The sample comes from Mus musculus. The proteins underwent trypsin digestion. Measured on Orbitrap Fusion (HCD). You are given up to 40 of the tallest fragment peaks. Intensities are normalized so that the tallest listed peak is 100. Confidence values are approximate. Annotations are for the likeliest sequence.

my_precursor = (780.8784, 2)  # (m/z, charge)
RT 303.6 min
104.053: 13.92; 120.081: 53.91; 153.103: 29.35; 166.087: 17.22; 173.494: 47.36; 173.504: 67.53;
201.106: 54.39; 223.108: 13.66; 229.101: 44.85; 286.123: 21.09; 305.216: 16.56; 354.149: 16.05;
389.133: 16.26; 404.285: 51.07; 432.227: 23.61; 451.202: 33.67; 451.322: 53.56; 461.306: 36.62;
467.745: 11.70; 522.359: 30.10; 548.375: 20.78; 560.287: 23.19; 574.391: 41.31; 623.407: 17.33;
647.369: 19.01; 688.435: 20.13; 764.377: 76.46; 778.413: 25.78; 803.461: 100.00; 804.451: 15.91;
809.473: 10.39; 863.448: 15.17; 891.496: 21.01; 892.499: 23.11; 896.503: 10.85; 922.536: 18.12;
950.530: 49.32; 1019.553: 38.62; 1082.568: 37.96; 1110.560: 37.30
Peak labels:
166.09: y(1) +F
223.11: y(2) +G
354.15: y(3) +M
451.20: y(4) +P
404.29: b(1) +[TMTpro]-V
461.31: b(2) +G
574.39: b(3) +I
688.44: b(4) +N
803.46: b(5) +D
950.53: b(6) +F
1110.56: b(7) +C[Carbamidomethyl]
922.54: a(6)
1082.57: a(7)
286.12: int(PMG)
389.13: int(C[Carbamidomethyl]PM)
104.05: imm. M
120.08: imm. F
305.22: whole tag
Match: [TMTpro]-VGINDFC[Carbamidomethyl]PMGF (confidence 99%)
Elemental formula: C64[13C]7H106N14[15N]2O19S2 | Calculated monoisotopic mass: 1559.7437 Da | Matched intensity: 47% | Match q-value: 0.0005 | Cleavage: one end was not made by the enzyme